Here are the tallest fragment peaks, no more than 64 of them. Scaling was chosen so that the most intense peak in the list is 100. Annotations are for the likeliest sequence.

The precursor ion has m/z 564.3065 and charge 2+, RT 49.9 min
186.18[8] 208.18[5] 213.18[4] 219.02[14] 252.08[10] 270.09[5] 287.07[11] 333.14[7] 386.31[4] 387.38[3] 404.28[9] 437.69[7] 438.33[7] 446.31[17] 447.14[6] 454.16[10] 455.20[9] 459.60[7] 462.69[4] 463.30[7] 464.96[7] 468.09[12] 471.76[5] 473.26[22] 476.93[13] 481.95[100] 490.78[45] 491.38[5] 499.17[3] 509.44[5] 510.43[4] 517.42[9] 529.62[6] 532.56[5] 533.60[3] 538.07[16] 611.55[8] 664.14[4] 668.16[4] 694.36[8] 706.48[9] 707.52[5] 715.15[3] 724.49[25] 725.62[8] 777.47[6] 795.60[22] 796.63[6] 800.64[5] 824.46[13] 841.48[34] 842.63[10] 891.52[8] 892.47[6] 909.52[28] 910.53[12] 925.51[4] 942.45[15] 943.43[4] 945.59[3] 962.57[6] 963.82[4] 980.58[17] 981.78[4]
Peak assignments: 219.02 is y2 +AE; 333.14 is y3 +N; 404.28 is y4 +A; 517.42 is y5 +I; 841.48 is y8 +PKV; 942.45 is y9 +T; 186.18 is b2 +GQ; 287.07 is b3 +T; 611.55 is b6 +PKV; 724.49 is b7 +I; 795.60 is b8 +A; 909.52 is b9 +N; 980.58 is b10 +A; 490.78 is b10 2+; 824.46 is y8-NH3; 925.51 is y9-NH3; 270.09 is b3-NH3; 706.48 is b7-H2O; 777.47 is b8-H2O; 891.52 is b9-H2O; 962.57 is b10-H2O; 481.95 is b10-H2O 2+; 725.62 is b7 isotope; 796.63 is b8 isotope; 842.63 is y8 isotope; 910.53 is b9 isotope; 943.43 is y9 isotope; 981.78 is b10 isotope
Proposed peptide: GQTPKVIANAE
ID confidence: 0.99
Not ruled out: nothing close
Chemical formula: C48H82N14O17
Monoisotopic mass: 1126.5982 Da
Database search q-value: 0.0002
Source protein: Iron-sulfur cluster biogenesis chaperone, mitochondrial (ssc1, P22774)
Species: Schizosaccharomyces pombe
Order not fixed by the main ion series: G1-Q2, P4-V6

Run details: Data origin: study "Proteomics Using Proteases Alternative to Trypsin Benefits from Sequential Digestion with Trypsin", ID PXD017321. Sample from Schizosaccharomyces pombe OY26. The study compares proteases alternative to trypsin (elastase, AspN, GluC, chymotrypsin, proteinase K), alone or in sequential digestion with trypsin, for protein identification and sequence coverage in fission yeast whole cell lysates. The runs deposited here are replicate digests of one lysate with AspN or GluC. Conditions of this sample: strain: oy26; material: whole cell lysate; extract: in-gel digest with GluC. Enzyme used for proteolysis: Glu-C. The fragmentation method was CID, and the measurements were made on LTQ Orbitrap Elite. Expect fragment mass errors of up to 0.5 m/z.